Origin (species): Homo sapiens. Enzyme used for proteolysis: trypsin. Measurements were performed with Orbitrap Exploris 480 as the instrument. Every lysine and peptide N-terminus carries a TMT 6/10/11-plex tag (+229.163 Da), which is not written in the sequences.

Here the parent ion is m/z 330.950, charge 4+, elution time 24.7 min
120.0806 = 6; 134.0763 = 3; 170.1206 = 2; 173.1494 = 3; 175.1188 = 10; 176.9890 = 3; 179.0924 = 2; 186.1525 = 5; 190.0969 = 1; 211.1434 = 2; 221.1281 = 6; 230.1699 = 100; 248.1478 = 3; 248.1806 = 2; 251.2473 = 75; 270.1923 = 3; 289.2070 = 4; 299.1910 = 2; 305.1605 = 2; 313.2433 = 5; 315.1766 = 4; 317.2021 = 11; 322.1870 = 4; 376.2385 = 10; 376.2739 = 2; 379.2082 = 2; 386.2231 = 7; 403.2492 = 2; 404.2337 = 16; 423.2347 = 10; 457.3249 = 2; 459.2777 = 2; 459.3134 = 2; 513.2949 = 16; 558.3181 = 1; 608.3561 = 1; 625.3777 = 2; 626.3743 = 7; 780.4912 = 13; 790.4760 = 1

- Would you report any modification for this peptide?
  No modifications to list.

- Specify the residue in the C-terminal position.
  Arginine (R)

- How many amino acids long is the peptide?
  Its length is 7 residues.

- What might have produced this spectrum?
  SSHKTFR
Posterior probability: 99%

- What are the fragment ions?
  175.1188 is y1+; 322.1870 is y2+; 423.2347 is y3+; 780.4912 is y4+; 459.2777 is y5++; 317.2021 is b1+; 404.2337 is b2+; 305.1605 is y2-NH3+; 386.2231 is b2-H2O+; 289.2070 is a1+; 376.2385 is a2+; 513.2949 is a3+; 120.0806 is F immonium; 230.1699 is whole tag

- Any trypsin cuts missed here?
  Missed cleavages: 1; C-terminal to K4.

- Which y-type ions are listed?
  y1, y2, y3, y4 and y5.

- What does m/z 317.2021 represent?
  m/z: 317.2021 | Ion: b1+ | Description: the first residue (S), charge 1+

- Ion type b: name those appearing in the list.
  b1 and b2.